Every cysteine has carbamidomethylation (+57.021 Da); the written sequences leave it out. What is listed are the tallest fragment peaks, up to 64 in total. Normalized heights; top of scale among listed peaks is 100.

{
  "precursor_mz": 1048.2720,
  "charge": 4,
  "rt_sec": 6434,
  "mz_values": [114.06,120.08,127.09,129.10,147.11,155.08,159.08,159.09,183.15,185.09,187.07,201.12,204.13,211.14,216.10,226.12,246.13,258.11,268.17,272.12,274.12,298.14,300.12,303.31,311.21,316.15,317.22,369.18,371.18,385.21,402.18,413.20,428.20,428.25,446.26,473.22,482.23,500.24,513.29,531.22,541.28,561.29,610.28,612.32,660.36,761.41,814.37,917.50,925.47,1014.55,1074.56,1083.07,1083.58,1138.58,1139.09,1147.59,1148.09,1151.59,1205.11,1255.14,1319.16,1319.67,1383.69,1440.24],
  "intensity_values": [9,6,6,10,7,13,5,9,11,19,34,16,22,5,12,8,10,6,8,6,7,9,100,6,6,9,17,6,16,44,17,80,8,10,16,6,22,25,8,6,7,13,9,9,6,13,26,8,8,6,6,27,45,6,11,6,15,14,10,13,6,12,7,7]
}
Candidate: [Acetyl]-AADISQWAGPLCLQEVDEPPQHALRVDYAGVTVDELGK (confidence 99%)
PTMs: acetylation on the N-terminus
Molecular formula: C184H285N49O61S
Precursor mass error: +3.9 ppm
Share of listed intensity explained: 91%
Backbone bonds with an ion: 19 of 37
Protein's organism: Mus musculus
Fragment annotation:
b3: 300.12
b4: 413.20
y20^2 13C: 1083.58
a4: 385.21
int. AD: 187.07
y20^2: 1083.07
b7: 814.37
b5: 500.24
y2: 204.13
b5-18: 482.23
b2: 185.09
y3: 317.22
int. SQW: 402.18
int. PLC: 371.18
y4: 446.26
int. IS: 201.12
y21^2 13C: 1148.09
y11: 1151.59
y5: 561.29
y7: 761.41
int. GP: 155.08
int. SQ: 216.10
y24^2 13C: 1319.67
y21-17^2: 1139.09
int. PL-28: 183.15
y1-18: 129.10
int. LC-28: 246.13
y22^2: 1205.11
y4-18: 428.25
W immonium: 159.09
int. DIS-18: 298.14
b6-18: 610.28
b1: 114.06
int. DIS: 316.15
int. PLCLQ: 612.32
int. PQ: 226.12
y9: 917.50
int. GPL: 268.17
int. GPLC: 428.20
y1: 147.11
int. LC: 274.12
a3: 272.12
int. GP-28: 127.09
y21^2: 1147.59
int. QE: 258.11
y6: 660.36
y20-17^2: 1074.56
int. SQWA: 473.22
y24^2: 1319.16
y21-18^2: 1138.58
int. CLQE: 531.22
int. PL: 211.14
int. AD-28: 159.08

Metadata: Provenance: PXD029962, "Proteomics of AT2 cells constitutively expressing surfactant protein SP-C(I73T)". This one is from Mus musculus. Experimental condition: strain: C57BL/6J; material: isolated lung alveolar type 2 cells; genotype: wild type (WT/CreERT). The proteins had been digested by trypsin. Spectra were acquired by HCD fragmentation; the instrument was Q Exactive HF.